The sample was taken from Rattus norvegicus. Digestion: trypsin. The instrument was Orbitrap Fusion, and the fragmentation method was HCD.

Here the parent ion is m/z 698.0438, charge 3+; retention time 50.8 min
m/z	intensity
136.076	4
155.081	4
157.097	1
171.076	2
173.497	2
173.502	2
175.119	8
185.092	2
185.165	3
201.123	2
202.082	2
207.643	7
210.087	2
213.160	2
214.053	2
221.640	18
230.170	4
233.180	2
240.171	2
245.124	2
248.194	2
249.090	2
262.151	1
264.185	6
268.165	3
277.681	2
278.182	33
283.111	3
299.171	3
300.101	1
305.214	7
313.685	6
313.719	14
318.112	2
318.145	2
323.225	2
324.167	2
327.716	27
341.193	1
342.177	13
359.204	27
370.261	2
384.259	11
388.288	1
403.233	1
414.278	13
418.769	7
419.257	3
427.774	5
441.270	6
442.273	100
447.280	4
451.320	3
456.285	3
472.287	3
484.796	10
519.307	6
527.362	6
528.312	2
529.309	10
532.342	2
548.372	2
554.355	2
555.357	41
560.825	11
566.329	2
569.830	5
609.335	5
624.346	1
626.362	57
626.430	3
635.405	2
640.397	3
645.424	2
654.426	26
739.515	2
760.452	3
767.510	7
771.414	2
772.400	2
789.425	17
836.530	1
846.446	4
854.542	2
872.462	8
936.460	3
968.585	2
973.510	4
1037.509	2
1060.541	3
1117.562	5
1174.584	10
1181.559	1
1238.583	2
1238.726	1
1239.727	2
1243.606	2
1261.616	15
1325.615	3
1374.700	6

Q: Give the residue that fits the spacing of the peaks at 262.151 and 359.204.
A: A residue mass of 97.053, that of proline (P), matches the observed gap of 97.053.

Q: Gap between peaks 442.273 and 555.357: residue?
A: Subtraction gives 113.084, which matches the residue mass of leucine or isoleucine (L/I) (113.084).

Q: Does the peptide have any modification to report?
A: Yes, it is modified: a TMTpro tag on the N-terminus and oxidation on M10.

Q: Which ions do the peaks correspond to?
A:
175.119,y1 +R
262.151,y2 +S
359.204,y3 +P
472.287,y4 +L
529.309,y5 +G
626.362,y6 +P
313.685,y6 2+
789.425,y7 +Y
936.460,y8 +M(ox)
1037.509,y9 +T
1181.559,y11 +GS
1238.583,y12 +G
1325.615,y13 +S
442.273,b1 +(tmtpro)-H
221.640,b1 2+
555.357,b2 +I
278.182,b2 2+
654.426,b3 +V
327.716,b3 2+
767.510,b4 +L
384.259,b4 2+
854.542,b5 +S
427.774,b5 2+
456.285,b6 2+ +G
968.585,b7 +G
484.796,b7 2+
528.312,b8 2+ +S
245.124,y2-NH3
341.193,y3-H2O
342.177,y3-NH3
609.335,y6-NH3
771.414,y7-H2O
772.400,y7-NH3
872.462,y8-CH4SO
973.510,y9-CH4SO
1060.541,y10-CH4SO
1117.562,y11-CH4SO
1174.584,y12-CH4SO
1261.616,y13-CH4SO
1374.700,y14-CH4SO
836.530,b5-H2O
418.769,b5-H2O 2+
447.280,b6-H2O 2+
519.307,b8-H2O 2+
569.830,b9-H2O 2+
414.278,a1
527.362,a2
626.430,a3
739.515,a4
155.081,int PG
157.097,int PS-CO
185.092,int PS
185.165,int IV-CO
201.123,int LS
202.082,int SGG
213.160,int IV
249.090,int TM(ox)
268.165,int PGL
318.145,int YPG
136.076,imm Y
305.214,whole tag

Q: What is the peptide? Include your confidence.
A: (tmtpro)-HIVLSGGSTM(ox)YPGLPSR, secure, 99%